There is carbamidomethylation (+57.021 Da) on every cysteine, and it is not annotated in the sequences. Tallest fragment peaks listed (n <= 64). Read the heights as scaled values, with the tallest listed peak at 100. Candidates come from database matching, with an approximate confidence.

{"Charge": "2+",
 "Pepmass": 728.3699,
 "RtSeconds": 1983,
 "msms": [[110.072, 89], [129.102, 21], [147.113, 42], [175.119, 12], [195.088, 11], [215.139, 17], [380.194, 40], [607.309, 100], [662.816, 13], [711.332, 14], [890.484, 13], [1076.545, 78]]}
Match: LEHGEATLEESIK
Reliability: 90%
Elemental formula: C62H102N16O24
Error: -0.0 ppm
Explained intensity: 91%
Protein: Exodeoxyribonuclease 7 small subunit (xseB, A1AZ18)
Location: 25-37
Species: Paracoccus denitrificans
Measured neutral mass: 1454.725 Da
Stretches of unproven order: L1-E2, G4-E5, A6-I12
Assigned peaks: [(607.309, "y11^2"), (110.072, "imm H"), (1076.545, "y10"), (147.113, "y1"), (380.194, "b3"), (129.102, "y1-H2O"), (215.139, "a2"), (890.484, "y8"), (195.088, "internal HG")]

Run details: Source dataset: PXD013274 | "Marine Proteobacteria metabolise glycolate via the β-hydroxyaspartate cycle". Organism(s): Paracoccus denitrificans PD1222. Sample conditions: strain: PD1222; material: cells; time: mid-exponential phase; extract: SDS lysate, tryptic peptides (SP3). Proteolysis: trypsin. These spectra were measured on Q Exactive.